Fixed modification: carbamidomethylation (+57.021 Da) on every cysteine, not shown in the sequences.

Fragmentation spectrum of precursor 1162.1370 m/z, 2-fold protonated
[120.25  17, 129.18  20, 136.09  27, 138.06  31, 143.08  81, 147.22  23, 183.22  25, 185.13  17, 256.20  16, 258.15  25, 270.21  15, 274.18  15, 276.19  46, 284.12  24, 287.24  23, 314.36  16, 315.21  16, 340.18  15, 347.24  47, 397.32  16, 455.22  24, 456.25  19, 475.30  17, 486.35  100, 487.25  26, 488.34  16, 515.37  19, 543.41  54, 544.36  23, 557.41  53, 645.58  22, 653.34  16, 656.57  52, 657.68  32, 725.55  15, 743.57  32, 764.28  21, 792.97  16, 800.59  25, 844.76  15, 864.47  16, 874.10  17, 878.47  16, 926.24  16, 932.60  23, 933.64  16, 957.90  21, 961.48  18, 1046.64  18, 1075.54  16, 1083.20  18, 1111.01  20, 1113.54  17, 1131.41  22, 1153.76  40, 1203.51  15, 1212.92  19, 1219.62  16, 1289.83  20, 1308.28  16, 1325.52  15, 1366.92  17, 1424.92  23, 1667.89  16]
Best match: SSLK[Methyl]LLSTLFANYAGADAPIEK
Probability correct: 85%
Chemical formula: C106H171N25O33
Error: +5.3 ppm
Matched intensity: 43%
Taxon: Homo sapiens
Order not shown by the fragments: S1-L5, S7-F10, A11-N12, Y13-A14, G15-D17, P19-I20
Explained peaks: 120.25 immonium F; 129.18 y1-H2O; 136.09 immonium Y; 147.22 y1; 258.15 y2-H2O; 270.21 b3-H2O; 276.19 y2; 486.35 y4; 487.25 y4 isotope; 515.37 a5; 543.41 b5; 544.36 b5 isotope; 557.41 y5; 645.58 b12++; 656.57 b6; 725.55 b7-H2O; 743.57 b7 or y7; 800.59 y8; 1219.62 y12; 1289.83 b12; 1424.92 a13; 1667.89 y16

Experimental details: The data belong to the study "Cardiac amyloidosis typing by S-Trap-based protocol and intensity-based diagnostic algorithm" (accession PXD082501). Biological source: Homo sapiens. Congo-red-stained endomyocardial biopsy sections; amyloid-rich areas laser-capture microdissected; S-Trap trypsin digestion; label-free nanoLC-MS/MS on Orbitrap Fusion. The sample: material: endomyocardial biopsy, amyloid-rich microdissected area; clinical group: cardiac amyloidosis; extract: S-Trap tryptic digest. The digest was prepared with trypsin. Precursors were fragmented using HCD; instrument: Orbitrap Fusion. Fragment masses are of low resolution, good to about 0.5 m/z.